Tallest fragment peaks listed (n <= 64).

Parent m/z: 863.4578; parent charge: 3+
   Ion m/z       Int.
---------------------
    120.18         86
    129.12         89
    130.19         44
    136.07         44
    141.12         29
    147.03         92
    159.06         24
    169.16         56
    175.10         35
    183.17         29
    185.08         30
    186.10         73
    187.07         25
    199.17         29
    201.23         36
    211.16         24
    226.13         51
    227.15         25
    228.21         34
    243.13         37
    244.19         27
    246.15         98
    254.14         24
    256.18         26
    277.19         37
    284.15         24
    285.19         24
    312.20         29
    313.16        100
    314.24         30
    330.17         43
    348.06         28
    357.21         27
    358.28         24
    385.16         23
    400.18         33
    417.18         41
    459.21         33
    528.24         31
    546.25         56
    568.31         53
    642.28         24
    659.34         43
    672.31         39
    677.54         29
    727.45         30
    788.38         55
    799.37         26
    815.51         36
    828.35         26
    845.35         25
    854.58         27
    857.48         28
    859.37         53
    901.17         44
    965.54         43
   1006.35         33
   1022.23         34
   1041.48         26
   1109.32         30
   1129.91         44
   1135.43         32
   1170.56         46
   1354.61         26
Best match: [+57.0215]-SGKSELEAFEVALENVRPTVEVK
Chance of being right: 55%
Alternative assignments: SGK[+57.0215]SELEAFEVALENVRPTVEVK - 20%; another sequence or form - 25%
These differ only in where the modification sits.
Precursor neutral mass: 2587.352 Da
Fragment ions (best match):
147.03,y1
246.15,y2
672.31,y6
828.35,y7
1041.48,y9
1170.56,y10
1354.61,y12
727.45,y13++
901.17,y16++
965.54,y17++
1022.23,y18++
1129.91,y20++
815.51,y22+++
330.17,b3
417.18,b4
546.25,b5
659.34,b6
788.38,b7
859.37,b8
1006.35,b9
1135.43,b10
568.31,b10++
129.12,y1-H2O
228.21,y2-H2O
357.21,y3-H2O
312.20,b3-H2O
313.16,b3-NH3
400.18,b4-NH3
528.24,b5-H2O or y14+++
642.28,b6-NH3 or y11++
857.48,p-H2O+++
120.18,Imm-F

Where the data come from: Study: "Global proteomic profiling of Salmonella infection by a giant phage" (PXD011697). The specimen is from Salmonella phage SPN3US. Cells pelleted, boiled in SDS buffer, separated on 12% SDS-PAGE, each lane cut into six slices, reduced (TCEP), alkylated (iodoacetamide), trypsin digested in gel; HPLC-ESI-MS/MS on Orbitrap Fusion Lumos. Digestion was done with trypsin. What were the spectra measured on? Orbitrap Fusion Lumos. MS2 resolution: low (0.5 m/z tolerance).